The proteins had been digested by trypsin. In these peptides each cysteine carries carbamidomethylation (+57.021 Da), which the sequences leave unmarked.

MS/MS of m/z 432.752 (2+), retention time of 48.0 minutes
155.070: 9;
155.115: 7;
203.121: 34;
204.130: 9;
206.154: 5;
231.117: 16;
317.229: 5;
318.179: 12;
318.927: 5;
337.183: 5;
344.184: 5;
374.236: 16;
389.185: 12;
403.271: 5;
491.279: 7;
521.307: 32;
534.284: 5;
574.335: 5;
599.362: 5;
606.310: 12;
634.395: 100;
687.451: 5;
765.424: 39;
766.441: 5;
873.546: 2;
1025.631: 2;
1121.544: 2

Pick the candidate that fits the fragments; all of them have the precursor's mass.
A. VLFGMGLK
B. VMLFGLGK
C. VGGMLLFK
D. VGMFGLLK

Option B, VMLFGLGK.

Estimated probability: 0.99
Ion assignments: 204.130: y2 +GK, 374.236: y4 +GL, 521.307: y5 +F, 634.395: y6 +L, 765.424: y7 +M, 231.117: b2 +VM, 203.121: a2, 318.179: int LFG